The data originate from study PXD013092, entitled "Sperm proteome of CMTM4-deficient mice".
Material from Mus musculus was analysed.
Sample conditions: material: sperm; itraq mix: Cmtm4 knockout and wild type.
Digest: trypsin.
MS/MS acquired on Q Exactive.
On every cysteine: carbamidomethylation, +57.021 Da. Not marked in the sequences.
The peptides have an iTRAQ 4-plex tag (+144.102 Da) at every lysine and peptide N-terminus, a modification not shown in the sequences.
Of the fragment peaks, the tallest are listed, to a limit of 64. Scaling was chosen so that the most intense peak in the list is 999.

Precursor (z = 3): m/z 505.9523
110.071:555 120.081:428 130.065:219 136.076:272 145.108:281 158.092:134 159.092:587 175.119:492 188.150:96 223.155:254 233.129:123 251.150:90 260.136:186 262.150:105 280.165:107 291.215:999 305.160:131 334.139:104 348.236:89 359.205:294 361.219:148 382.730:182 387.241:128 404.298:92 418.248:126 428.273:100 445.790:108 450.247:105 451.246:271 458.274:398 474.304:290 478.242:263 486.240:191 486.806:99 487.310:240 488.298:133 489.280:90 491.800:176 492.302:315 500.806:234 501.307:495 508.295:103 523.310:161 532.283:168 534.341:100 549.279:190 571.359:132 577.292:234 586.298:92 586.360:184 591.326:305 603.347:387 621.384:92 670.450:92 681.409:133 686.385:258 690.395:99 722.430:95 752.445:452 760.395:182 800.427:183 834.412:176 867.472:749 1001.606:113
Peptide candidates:
1) VDVIDNIEIVSR - 99%
Modifications: only the fixed ones | Elemental formula: C63[13C]3H114N17[15N]O22 | Error: -5.0 ppm | Backbone bonds with an ion: 10 of 11 | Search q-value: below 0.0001 | From protein: Nuclear pore membrane glycoprotein 210-like (Nup210l, Q9D2F7) | Location: 121-132 | Organism: Mus musculus | Neutral mass: 1514.835 Da
Peaks accounted for: 175.119 y1+ | 262.150 y2+ | 361.219 y3+ | 474.304 y4+ | 603.347 y5+ | 359.205 b2+ | 458.274 b3+ | 571.359 b4+ | 686.385 b5+ | 800.427 b6+ | 158.092 y1-NH3+ | 145.108 tag ion